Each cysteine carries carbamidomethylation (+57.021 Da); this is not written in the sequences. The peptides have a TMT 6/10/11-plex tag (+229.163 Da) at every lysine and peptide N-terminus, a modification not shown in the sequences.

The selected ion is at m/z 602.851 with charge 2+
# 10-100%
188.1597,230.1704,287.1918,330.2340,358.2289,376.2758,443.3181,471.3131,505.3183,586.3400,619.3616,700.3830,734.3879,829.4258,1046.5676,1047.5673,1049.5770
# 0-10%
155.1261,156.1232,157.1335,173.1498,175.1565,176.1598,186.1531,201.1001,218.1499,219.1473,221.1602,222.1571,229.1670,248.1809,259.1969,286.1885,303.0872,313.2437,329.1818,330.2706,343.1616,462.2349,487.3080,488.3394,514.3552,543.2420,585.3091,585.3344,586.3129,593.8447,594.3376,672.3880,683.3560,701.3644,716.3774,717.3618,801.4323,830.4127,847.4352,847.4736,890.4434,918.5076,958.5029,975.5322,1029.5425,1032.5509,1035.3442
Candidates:
#1 GAIDNEK: very strong
Formula: C46[13C]8H91N11[15N]2O17
Calculated monoisotopic mass: 1203.6865 Da
Intensity explained: 71%
Backbone bonds with an ion: 6 of 6
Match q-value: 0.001
Source protein: Small ribosomal subunit protein uS10 (PF3D7_1003500, Q8IK02)
Protein positions: 7-13
Organism: Plasmodium falciparum
Residues whose order the peaks leave open: none
Peak identities:
376.2758: y1+
505.3183: y2+
619.3616: y3+
734.3879: y4+
847.4736: y5+
918.5076: y6+
287.1918: b1+
358.2289: b2+
471.3131: b3+
586.3400: b4+
700.3830: b5+
829.4258: b6+
487.3080: y2-H2O+
716.3774: y4-H2O+
717.3618: y4-NH3+
683.3560: b5-NH3+
259.1969: a1+
330.2340: a2+
443.3181: a3+
672.3880: a5+
801.4323: a6+
593.8447: precursor-H2O++
594.3376: precursor-NH3++
343.1616: int(IDN)
230.1704: tag ion

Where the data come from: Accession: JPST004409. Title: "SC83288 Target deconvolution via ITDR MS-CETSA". Taxonomy: Plasmodium falciparum. Target deconvolution of the antimalarial compound SC83288 in live Plasmodium falciparum using isothermal dose-response mass spectrometry cellular thermal shift assay (ITDR-MS-CETSA). Cells were treated with a 10-point drug concentration range plus DMSO, heated at one of four temperatures (37, 50, 55, 60 °C), and the dose series was multiplexed by TMT labelling and split into 20 high-pH fractions per temperature. Conditions of this sample: run type: fraction series; material: live cells; treatment: SC83288 dose series and vehicle (DMSO); thermal challenge temperature: 37 °C; TMT channels: 10-point SC83288 concentration range and DMSO; fraction: 8. The enzyme used for digestion was trypsin. Note that the data were acquired on Q Exactive with HCD fragmentation.